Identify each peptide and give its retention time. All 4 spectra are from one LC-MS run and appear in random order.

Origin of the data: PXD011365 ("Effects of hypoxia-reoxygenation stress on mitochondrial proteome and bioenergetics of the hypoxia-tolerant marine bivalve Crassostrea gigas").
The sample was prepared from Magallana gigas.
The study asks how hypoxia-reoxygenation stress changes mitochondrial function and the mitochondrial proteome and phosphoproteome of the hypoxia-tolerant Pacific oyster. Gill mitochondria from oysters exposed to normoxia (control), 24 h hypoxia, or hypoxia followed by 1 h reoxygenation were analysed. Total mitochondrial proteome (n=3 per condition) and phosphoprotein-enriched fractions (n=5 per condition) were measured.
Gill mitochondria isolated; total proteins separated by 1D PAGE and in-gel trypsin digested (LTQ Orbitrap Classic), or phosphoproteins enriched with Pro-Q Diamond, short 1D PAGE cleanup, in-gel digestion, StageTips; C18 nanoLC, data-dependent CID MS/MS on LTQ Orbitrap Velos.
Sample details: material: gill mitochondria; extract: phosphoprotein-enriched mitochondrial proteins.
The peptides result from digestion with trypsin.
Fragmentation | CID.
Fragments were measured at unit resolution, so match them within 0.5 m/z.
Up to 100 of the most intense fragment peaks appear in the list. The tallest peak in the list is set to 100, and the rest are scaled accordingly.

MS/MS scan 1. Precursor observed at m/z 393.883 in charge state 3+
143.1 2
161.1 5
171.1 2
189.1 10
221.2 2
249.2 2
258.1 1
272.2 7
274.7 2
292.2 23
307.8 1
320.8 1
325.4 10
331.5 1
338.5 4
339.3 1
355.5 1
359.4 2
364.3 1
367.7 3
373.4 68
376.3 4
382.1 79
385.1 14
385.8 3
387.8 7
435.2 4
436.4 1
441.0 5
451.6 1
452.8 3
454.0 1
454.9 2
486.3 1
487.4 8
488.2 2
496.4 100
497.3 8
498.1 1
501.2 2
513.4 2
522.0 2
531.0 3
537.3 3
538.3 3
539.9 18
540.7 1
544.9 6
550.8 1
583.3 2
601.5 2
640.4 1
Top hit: TSSLDKLYPR (prob. 0.99)
Interpreted peaks: 496.4 y8²⁺; 373.4 b7²⁺; 539.9 y9²⁺; 325.4 y8-H2O³⁺; 189.1 b2; 487.4 y8-H2O²⁺; 272.2 y2; 161.1 a2; 435.2 y3; 452.8 y7²⁺; 454.9 b8²⁺; 274.7 y4²⁺; 436.4 y3 iso1
Elution time: 55.9 minutes

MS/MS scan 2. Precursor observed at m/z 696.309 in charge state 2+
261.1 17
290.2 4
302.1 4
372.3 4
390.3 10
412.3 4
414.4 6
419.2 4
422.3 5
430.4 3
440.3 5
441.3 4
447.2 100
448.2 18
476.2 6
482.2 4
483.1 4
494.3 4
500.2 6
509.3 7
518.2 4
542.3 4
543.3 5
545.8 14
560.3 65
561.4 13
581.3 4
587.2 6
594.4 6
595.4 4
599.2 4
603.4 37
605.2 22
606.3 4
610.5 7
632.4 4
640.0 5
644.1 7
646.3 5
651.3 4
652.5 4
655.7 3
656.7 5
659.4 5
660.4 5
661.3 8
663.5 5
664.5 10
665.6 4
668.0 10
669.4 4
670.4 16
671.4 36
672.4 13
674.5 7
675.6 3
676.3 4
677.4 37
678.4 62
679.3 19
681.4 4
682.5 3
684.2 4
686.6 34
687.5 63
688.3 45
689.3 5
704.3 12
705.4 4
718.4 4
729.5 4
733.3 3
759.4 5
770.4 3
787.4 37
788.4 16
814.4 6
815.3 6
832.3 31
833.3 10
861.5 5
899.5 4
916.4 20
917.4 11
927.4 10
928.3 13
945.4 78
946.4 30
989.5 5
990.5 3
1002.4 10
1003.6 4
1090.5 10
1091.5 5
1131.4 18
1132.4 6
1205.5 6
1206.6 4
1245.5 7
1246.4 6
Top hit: GEDC[Propionamide]EVQIGENK (prob. 0.90)
Interpreted peaks: 447.2 y4; 945.4 b8; 560.3 y5; 687.5 p-H2O²⁺; 688.3 y6; 787.4 y7; 603.4 y10²⁺; 832.3 b7; 946.4 b8 iso1; 605.2 b5; 916.4 y8; 1131.4 b10; 448.2 y4 iso1; 261.1 y2; 788.4 y7 iso1; 670.4 y6-H2O; 545.8 y9²⁺; 928.3 b8-NH3; 561.4 y5 iso1; 704.3 b6; 917.4 y8 iso1; 833.3 b7 iso1; 390.3 y3; 1090.5 y9; 668.0 y11²⁺; 1002.4 b9; 927.4 b8-H2O; 1245.5 b11; 587.2 b5-H2O; 476.2 b4; 814.4 b7-H2O; 1205.5 y10; 1246.4 b11 iso1; 1132.4 b10 iso1; 543.3 y5-NH3; 689.3 y6 iso1; 1091.5 y9 iso1; 606.3 b5 iso1; 705.4 b6 iso1; 302.1 b3; 1206.6 y10 iso1; 899.5 y8-NH3; 542.3 y5-H2O; 770.4 y7-NH3
Elution time: 42.7 minutes

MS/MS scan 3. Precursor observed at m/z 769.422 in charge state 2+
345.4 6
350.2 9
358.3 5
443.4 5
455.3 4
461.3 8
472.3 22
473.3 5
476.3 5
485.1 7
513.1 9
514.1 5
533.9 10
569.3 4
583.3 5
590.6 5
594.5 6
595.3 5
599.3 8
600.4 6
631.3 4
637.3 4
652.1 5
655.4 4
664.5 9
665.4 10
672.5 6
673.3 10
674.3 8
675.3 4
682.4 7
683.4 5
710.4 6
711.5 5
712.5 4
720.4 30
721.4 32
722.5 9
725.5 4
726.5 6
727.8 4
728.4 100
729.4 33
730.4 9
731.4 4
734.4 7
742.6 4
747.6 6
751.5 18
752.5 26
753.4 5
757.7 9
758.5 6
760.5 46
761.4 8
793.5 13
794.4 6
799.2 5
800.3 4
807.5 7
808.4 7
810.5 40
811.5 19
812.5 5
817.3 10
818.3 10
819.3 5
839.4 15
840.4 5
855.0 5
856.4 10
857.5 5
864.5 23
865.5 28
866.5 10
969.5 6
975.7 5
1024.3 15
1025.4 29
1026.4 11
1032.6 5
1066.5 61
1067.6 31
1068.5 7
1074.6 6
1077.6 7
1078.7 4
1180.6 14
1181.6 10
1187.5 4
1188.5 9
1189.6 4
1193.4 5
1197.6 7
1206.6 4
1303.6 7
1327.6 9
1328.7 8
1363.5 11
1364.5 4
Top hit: PLFNPIQPGIEQGK (prob. 0.99)
Interpreted peaks: 728.4 y7; 1066.5 y10; 760.5 p-H2O²⁺; 810.5 b7; 729.4 y7 iso1; 1067.6 y10 iso1; 472.3 b4; 811.5 b7 iso1; 839.4 y8-NH3; 1180.6 y11; 793.5 b7-NH3; 856.4 y8; 665.4 b6-NH3; 533.9 y10²⁺; 1181.6 y11 iso1; 1327.6 y12; 664.5 y12²⁺ or b6-H2O; 461.3 y4; 1328.7 y12 iso1; 682.4 b6; 1077.6 b10; 710.4 y7-H2O; 969.5 y9; 794.4 b7-NH3 iso1; 358.3 b3; 857.5 y8 iso1; 473.3 b4 iso1; 840.4 y8-NH3 iso1; 455.3 b4-NH3; 631.3 y6; 1078.7 b10 iso1; 1206.6 b11; 569.3 b5
Elution time: 95.0 minutes

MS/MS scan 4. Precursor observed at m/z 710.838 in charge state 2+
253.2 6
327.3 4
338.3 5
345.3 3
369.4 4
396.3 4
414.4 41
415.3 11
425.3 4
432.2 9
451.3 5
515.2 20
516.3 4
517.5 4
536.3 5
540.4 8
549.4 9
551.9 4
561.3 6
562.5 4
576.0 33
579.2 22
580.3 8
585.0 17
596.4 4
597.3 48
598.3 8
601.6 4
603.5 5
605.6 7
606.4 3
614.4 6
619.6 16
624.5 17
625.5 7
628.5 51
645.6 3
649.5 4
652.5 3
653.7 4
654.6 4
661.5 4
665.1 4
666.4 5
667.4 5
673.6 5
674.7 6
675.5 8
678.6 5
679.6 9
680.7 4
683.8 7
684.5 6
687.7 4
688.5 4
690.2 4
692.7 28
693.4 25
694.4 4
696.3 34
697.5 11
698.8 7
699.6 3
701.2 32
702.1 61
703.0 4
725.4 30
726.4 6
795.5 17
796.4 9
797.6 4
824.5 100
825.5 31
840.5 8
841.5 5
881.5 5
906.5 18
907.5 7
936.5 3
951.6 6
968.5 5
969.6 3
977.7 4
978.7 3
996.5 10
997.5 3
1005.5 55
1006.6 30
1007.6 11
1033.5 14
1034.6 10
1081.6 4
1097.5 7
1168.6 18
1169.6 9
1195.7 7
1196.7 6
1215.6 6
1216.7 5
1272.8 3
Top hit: RDENPIVGDTASF (prob. 0.99)
Interpreted peaks: 824.5 b7; 702.1 p-H2O²⁺; 628.5 b12²⁺; 597.3 y6; 696.3 y7; 825.5 b7 iso1; 725.4 b6; 579.2 y6-H2O; 515.2 b4; 906.5 y9; 1168.6 b11; 585.0 b11²⁺; 697.5 y7 iso1; 996.5 b9; 1169.6 b11 iso1; 549.4 b10²⁺; 598.3 y6 iso1; 580.3 y6-H2O iso1; 1097.5 b10; 907.5 y9 iso1; 726.4 b6 iso1; 253.2 y2; 881.5 b8; 968.5 a9; 425.3 y4; 516.3 b4 iso1; 997.5 b9 iso1
Elution time: 83.9 minutes